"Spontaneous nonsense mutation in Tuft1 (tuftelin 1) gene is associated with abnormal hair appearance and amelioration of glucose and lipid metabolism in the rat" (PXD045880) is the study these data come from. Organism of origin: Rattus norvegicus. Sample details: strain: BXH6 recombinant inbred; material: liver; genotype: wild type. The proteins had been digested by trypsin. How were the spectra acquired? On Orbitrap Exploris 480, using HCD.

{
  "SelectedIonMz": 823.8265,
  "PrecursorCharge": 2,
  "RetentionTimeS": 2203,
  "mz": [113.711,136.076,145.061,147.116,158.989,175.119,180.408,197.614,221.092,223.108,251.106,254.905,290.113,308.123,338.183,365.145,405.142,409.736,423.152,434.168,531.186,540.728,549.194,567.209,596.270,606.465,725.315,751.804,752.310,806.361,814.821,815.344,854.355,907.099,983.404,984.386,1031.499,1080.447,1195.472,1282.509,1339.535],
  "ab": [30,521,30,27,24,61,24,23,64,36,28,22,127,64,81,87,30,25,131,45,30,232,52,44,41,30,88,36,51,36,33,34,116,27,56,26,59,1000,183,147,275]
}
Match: GSYGSDPEEEEEYR
ID confidence: 99%
Modified residues: none
Formula: C68H95N17O31
Theoretical neutral mass: 1645.6380 Da
Matched intensity: 87%
Backbone bonds with an ion: 11 of 13
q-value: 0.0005
Measured neutral mass: 1645.638 Da
Order taken from the database: G1-S2
Assigned peaks:
- 175.119: y1+
- 338.183: y2+
- 596.270: y4+
- 725.315: y5+
- 854.355: y6+
- 983.404: y7+
- 1080.447: y8+
- 540.728: y8++
- 1195.472: y9+
- 1282.509: y10+
- 1339.535: y11+
- 751.804: y12++
- 145.061: b2+
- 308.123: b3+
- 365.145: b4+
- 567.209: b6+
- 290.113: b3-H2O+
- 434.168: b5-H2O+
- 549.194: b6-H2O+
- 814.821: p-H2O++
- 221.092: int(YG)
- 423.152: int(YGSD)
- 136.076: immonium Y
- 752.310: y12++ iso1